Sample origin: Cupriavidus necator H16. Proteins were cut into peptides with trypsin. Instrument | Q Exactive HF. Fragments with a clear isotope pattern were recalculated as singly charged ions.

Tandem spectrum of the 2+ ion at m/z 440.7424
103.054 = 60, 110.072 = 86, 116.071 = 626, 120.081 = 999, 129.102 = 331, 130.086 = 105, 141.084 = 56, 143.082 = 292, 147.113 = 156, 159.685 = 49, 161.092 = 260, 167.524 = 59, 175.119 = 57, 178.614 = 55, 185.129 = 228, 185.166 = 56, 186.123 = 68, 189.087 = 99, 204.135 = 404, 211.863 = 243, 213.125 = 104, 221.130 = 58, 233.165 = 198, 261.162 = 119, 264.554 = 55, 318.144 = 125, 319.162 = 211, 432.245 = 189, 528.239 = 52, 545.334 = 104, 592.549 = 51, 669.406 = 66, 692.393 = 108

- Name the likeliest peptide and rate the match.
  {"STFIIDGK": 0.99}

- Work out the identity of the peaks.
  147.113: y1, 204.135: y2, 319.162: y3, 432.245: y4, 545.334: y5, 692.393: y6, 189.087: b2, 129.102: y1-H2O, 130.086: y1-NH3, 186.123: y2-H2O, 318.144: b3-H2O, 161.092: a2, 233.165: internal FI-CO, 261.162: internal FI, 120.081: imm. F

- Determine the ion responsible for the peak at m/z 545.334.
  The peak at m/z 545.334 is assigned to y5, which represents the last 5 residues (IIDGK), charge 1+.